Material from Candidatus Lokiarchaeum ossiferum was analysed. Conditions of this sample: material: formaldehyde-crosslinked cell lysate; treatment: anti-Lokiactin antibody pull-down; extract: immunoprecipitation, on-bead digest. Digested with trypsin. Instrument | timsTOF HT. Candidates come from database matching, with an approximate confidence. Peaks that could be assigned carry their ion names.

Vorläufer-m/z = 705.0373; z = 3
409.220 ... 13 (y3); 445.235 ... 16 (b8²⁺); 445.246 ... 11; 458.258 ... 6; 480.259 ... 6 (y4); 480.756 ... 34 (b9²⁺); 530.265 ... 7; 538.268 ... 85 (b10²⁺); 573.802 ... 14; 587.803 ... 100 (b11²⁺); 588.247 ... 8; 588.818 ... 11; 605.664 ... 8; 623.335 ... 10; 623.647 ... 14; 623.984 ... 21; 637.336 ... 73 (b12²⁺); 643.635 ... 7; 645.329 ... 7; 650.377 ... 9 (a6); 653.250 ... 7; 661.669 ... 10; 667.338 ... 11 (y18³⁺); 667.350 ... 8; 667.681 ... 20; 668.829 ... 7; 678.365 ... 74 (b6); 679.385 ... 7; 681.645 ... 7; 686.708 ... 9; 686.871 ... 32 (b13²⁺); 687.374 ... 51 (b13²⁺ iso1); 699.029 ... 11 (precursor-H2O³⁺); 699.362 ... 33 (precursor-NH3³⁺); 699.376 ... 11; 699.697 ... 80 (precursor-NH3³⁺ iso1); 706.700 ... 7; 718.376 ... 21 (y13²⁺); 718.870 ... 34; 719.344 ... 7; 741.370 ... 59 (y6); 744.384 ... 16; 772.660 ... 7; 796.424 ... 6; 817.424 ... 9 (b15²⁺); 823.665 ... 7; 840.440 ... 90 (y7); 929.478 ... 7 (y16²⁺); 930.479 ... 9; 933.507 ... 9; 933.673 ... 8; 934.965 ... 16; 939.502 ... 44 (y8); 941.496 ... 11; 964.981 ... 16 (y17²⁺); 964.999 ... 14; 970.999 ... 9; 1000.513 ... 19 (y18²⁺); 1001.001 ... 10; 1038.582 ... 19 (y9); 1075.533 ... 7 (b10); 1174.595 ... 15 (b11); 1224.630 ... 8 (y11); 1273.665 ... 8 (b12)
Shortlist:
- LAAERHPNADVVVNFASFR [99%]
Modifications: none
Formula: C94H145N29O27
Precursor error: +1.7 ppm
Matched intensity: 71%
Cleavages seen: 12 of 18
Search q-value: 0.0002
Protein match: ATP citrate synthase (NEF87_000072, A0ABY6HJT3)
Species: Candidatus Lokiarchaeum
Order not shown by the fragments: E4-H6, P7-N8, N14-F15, S17-R19